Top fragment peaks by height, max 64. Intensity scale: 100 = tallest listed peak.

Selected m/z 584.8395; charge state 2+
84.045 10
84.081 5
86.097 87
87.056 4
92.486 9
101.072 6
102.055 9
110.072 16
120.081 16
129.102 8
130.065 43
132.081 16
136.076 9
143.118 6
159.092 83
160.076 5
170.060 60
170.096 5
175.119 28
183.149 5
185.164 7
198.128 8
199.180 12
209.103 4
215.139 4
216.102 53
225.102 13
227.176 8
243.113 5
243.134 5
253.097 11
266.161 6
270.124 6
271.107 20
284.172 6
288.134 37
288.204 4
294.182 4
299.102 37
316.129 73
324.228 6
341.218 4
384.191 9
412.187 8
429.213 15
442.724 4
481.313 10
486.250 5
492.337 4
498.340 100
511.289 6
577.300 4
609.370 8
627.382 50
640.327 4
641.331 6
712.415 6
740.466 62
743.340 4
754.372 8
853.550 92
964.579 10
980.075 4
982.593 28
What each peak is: y1 +R 175.119 | y2 +L 288.204 | y4 +PL 498.340 | y5 +E 627.382 | y6 +I 740.466 | y7 +L 853.550 | y8 +E 982.593 | b2 +WE 316.129 | b3 +L 429.213 | y4-NH3 481.313 | y5-H2O 609.370 | y8-H2O 964.579 | a2 288.134 | int. LI-CO 199.180 | int. EL-CO 215.139 | int. LI 227.176 | int. EL 243.134 | int. PLL 324.228 | immonium E-H2O 84.045 | immonium L/I 86.097 | immonium E 102.055 | immonium W 159.092
Suggested sequence: WELIEPLLR
Estimated confidence: almost certain
Modifications: none | Formula: C56H89N13O14 | Calculated monoisotopic mass: 1167.6652 Da | Error: -0.6 ppm | Explained intensity: 61% | Bond coverage: 7 of 8 | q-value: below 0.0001 | Source protein: Polypeptide N-acetylgalactosaminyltransferase (galnt16, A0A8C4F3W1) | Species: Dicentrarchus labrax | Precursor neutral mass: 1167.664 Da

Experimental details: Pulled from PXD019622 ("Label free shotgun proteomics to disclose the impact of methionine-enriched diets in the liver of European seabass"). Sample: Dicentrarchus labrax. Sample conditions: material: liver; time: 85 days of feeding. Proteolytic enzyme: trypsin. Instrument = Q Exactive.